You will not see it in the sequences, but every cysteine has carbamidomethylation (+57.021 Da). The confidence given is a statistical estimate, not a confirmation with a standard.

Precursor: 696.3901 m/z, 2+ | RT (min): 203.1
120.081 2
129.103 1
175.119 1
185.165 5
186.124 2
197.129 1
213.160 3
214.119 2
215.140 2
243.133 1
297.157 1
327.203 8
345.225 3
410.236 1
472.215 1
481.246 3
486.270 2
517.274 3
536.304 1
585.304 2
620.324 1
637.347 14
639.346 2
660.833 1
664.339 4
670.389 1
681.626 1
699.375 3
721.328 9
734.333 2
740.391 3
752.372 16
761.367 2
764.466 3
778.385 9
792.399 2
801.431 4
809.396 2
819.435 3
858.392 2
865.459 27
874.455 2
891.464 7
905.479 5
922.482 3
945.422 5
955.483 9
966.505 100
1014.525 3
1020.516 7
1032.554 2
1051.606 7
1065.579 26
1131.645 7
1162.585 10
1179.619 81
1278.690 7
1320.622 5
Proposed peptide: IVNVTIDRPFAF (confidence 99%)
Molecular formula: C66H102N16O17
Error: +3.4 ppm
Bonds covered: 8 of 11
Source protein: Serine protease inhibitor, putative (BN1205_005670, B6KGP8)
Peptide ends: one end was not made by the enzyme
Identified fragments: 120.081 immonium F; 185.165 a2; 186.124 internal VN-CO; 197.129 internal TI-H2O; 213.160 b2; 214.119 internal VN; 215.140 internal TI; 327.203 b3; 481.246 y4; 486.270 internal TIDR; 620.324 y5-NH3; 637.347 y5; 752.372 y6; 865.459 y7; 966.505 y8; 1065.579 y9; 1162.585 y10-NH3; 1179.619 y10; 1278.690 y11

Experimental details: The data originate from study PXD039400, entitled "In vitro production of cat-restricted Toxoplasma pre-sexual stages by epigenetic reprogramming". Organisms in this study: Homo sapiens and Toxoplasma gondii RH. Recorded for this sample: strain: RH AP2XII-1 mAID / AP2XI-2 mAID; material: infected human foreskin fibroblast cells; genotype: AP2XII-1 and AP2XI-2 conditional double knockdown (auxin-inducible degron); treatment: indole-3-acetic acid (AP2 depletion); time: 48 h; medium: DMEM with 10% fetal bovine serum. Proteins were subjected to digestion with trypsin. Acquisition instrument: Q Exactive HF.